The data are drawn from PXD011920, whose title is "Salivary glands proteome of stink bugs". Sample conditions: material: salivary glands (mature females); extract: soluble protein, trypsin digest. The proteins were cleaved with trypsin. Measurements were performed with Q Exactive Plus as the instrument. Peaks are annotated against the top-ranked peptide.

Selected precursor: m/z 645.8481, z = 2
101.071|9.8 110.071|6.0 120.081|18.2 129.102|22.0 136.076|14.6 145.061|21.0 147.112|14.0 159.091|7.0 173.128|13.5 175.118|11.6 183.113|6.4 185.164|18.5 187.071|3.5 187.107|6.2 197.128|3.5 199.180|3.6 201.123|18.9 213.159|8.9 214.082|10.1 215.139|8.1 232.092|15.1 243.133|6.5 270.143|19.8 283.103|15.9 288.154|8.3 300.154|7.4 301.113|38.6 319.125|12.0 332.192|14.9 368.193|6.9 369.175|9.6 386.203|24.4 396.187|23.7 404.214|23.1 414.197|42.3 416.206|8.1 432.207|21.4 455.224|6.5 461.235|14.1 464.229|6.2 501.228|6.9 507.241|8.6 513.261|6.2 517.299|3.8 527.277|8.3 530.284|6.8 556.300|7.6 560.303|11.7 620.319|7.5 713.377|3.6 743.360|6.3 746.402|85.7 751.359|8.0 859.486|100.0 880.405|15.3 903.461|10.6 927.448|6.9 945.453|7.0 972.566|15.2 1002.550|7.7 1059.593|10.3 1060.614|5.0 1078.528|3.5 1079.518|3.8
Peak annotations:
129.102 y(1)-H2O
145.061 b(2)
147.112 y(1)
185.164 internal-IV-CO
187.107 internal-VS
201.123 y(2)-NH3
213.159 internal-IV
214.082 b(3)-H2O
232.092 b(3)
270.143 internal-SSI-H2O
288.154 internal-SSI
301.113 b(4)-H2O
319.125 b(4)
332.192 y(3)
404.214 a(5)
414.197 b(5)-H2O
432.207 b(5)
461.235 y(4)
527.277 b(6)-H2O
560.303 y(5)
713.377 b(8)-H2O
746.402 y(7)
859.486 y(8)
972.566 y(9)
1059.593 y(10)
Peptide candidates: {"SGSSIIVSVENAK": "99%"}
Molecular formula: C54H95N15O21 | Precursor mass error: -0.8 ppm | Cleavages seen: 9 of 12 | Precursor neutral mass: 1289.682 Da
Likely interfering peptide: LREETNTTIEMLSEGSK (3+, m/z 646.65): y(5) 507.241, y(6) 620.319, y(7) 751.359, y(8) 880.405